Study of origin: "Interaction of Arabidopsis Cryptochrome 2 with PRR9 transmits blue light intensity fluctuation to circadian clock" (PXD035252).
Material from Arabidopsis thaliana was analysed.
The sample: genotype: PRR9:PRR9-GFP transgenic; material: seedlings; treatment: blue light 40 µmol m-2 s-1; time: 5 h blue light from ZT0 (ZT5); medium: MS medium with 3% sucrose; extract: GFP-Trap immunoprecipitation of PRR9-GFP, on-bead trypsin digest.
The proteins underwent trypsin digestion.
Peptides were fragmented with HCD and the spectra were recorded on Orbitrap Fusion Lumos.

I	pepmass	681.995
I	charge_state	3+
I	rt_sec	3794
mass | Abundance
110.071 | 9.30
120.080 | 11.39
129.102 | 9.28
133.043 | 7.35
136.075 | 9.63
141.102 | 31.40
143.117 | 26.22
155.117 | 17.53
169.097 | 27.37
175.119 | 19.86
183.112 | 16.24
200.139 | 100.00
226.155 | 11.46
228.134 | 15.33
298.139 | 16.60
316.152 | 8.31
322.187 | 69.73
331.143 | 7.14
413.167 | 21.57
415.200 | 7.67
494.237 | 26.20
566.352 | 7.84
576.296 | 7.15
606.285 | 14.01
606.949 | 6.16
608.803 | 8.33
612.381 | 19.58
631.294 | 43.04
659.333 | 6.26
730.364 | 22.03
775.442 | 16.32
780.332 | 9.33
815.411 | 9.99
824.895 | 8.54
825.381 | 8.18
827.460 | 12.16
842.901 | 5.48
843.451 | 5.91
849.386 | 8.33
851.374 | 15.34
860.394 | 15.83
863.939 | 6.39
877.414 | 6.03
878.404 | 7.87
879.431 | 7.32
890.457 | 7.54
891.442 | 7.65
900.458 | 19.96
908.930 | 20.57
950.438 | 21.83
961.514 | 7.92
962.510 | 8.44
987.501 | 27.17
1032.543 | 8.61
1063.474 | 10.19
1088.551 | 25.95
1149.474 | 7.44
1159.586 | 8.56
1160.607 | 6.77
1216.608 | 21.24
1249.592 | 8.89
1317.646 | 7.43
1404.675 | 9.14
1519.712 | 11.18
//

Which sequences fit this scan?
{"NIPAEDSTGATSGLVHGDFR": "near certain"}

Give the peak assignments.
{"110.071": "imm H", "120.080": "imm F", "141.102": "int PA-CO", "169.097": "int PA", "175.119": "y1+", "200.139": "a2+", "228.134": "b2+", "298.139": "int PAE", "316.152": "y5++", "322.187": "y2+", "413.167": "int PAED", "494.237": "y4+", "606.285": "y18+++", "608.803": "y12++", "631.294": "y5+", "659.333": "y13++", "730.364": "y6+", "824.895": "y16++", "843.451": "y7+", "860.394": "y17++", "900.458": "y8+", "908.930": "y18++", "987.501": "y9+", "1088.551": "y10+", "1159.586": "y11+", "1216.608": "y12+", "1317.646": "y13+", "1404.675": "y14+", "1519.712": "y15+"}